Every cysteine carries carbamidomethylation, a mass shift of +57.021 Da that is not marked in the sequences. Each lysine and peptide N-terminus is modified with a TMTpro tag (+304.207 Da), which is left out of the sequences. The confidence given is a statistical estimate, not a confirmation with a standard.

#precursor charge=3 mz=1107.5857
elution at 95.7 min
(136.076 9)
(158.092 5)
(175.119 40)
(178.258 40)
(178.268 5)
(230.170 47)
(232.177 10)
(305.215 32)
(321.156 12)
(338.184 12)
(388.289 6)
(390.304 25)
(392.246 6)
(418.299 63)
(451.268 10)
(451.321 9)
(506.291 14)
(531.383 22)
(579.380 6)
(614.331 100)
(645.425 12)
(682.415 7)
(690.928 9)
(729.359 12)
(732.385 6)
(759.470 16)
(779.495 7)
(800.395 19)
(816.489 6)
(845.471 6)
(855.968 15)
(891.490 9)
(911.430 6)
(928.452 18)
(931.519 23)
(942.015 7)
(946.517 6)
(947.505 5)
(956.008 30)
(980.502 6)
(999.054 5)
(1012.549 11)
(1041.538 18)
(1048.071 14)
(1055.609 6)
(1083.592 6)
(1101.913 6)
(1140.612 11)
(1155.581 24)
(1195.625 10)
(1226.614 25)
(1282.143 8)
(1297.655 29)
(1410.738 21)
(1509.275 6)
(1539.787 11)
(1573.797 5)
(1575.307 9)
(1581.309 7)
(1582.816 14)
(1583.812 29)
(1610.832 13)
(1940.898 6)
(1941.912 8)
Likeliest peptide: LLNNGDKW(+31.99)EAEIAANIQADYLYR (90%)
Formula: C136[13C]14H232N34[15N]4O46
Monoisotopic mass: 3319.7334 Da
Precursor error: +0.6 ppm
Cleavages seen: 21 of 22
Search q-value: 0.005
Precursor neutral mass: 3319.735 Da
Residues whose order the peaks leave open: W8-E9
Peak labels: 175.119 y1 | 338.184 y2 | 451.268 y3 | 614.331 y4 | 729.359 y5 | 800.395 y6 | 928.452 y7 | 1041.538 y8 | 1155.581 y9 | 1226.614 y10 | 1297.655 y11 | 1410.738 y12 | 1539.787 y13 | 1610.832 y14 | 1195.625 y17²⁺ | 418.299 b1 | 531.383 b2 | 645.425 b3 | 759.470 b4 | 816.489 b5 | 931.519 b6 | 682.415 b7²⁺ | 855.968 b9²⁺ | 891.490 b10²⁺ | 956.008 b11²⁺ | 1012.549 b12²⁺ | 1048.071 b13²⁺ | 1083.592 b14²⁺ | 1140.612 b15²⁺ | 158.092 y1-NH3 | 321.156 y2-NH3 | 911.430 y7-NH3 | 1940.898 y16-NH3 | 947.505 b11-NH3²⁺ | 390.304 a1 | 1101.913 p-NH3³⁺ | 136.076 immonium Y | 305.215 intact tag | 1941.912 y16-NH3 iso1

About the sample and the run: Organism of origin: Mus musculus. The study asks how mutant CHCHD10 drives metabolic rewiring and the mitochondrial integrated stress response in the heart before bioenergetic failure. Heart tissue from CHCHD10 knock-in mutant mice and wild-type controls was profiled by proteomics. Recorded for this sample: material: heart. The digestion used trypsin. Recorded with HCD fragmentation (instrument: Orbitrap Fusion Lumos).